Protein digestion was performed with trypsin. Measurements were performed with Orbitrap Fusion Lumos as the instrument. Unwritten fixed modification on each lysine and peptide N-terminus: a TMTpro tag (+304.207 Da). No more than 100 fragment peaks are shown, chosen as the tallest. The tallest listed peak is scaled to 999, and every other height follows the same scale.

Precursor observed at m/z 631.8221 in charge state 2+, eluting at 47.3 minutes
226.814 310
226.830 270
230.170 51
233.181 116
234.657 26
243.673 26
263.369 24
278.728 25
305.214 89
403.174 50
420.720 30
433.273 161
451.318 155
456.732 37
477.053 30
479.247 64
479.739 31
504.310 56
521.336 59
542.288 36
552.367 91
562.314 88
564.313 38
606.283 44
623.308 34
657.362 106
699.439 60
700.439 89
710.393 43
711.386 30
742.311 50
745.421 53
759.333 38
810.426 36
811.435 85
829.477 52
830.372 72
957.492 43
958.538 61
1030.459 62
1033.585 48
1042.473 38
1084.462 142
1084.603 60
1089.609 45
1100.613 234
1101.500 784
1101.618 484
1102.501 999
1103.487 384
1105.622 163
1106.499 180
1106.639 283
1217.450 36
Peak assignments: 305.21 -> cleaved tag, 403.17 -> y3-NH3, 433.27 -> b1, 479.25 -> b5++, 504.31 -> b2, 606.28 -> y4, 623.31 -> p-NH3++, 657.36 -> b3, 742.31 -> y5-NH3, 759.33 -> y5, 830.37 -> y6, 957.49 -> b5
Interpretation: QAH(ox)WNMR (low)
Measured neutral mass: 1261.630 Da